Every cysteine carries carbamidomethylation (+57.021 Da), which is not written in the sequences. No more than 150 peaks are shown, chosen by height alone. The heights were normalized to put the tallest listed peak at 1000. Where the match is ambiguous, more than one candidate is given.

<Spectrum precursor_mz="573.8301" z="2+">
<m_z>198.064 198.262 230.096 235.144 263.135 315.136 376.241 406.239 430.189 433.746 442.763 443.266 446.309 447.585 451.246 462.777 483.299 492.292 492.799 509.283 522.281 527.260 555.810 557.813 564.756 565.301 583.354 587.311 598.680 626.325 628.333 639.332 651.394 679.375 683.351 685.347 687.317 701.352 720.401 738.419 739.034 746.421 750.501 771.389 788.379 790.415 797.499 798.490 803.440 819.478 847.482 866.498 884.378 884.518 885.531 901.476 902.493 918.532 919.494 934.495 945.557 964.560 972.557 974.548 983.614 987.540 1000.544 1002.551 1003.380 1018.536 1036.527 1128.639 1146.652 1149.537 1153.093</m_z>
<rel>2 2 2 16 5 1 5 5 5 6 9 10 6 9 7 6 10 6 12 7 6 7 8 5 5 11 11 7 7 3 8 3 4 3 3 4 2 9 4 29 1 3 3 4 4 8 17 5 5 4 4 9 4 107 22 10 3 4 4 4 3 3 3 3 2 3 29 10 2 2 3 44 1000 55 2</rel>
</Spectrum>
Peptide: YVSK(+86.04)HSLVK - 0.40
Neutral mass: 1145.646 Da
Fragment ions:
- 583.354: y(5)
- 797.499: y(6)
- 884.518: y(7)
- 442.763: y(7)^2
- 492.292: y(8)^2
- 263.135: b(2)
- 701.352: b(5)
- 788.379: b(6)
- 901.476: b(7)
- 451.246: b(7)^2
- 1000.544: b(8)
- 866.498: y(7)-H2O
- 483.299: y(8)-H2O^2
- 683.351: b(5)-H2O
- 235.144: a(2)
- 972.557: a(8)
- 1146.652: precursor
- 443.266: y(7)^2 iso1

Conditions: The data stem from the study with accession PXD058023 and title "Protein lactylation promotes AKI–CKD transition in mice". Species sampled: Mus musculus. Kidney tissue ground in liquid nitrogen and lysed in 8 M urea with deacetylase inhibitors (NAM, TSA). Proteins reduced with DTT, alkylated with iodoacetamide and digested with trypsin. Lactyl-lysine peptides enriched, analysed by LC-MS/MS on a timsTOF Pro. Conditions of this sample: material: kidney. Protease used: trypsin. Acquisition was done on timsTOF Pro. Multiply charged fragments may be listed at their singly charged m/z, since the data were charge-deconvoluted.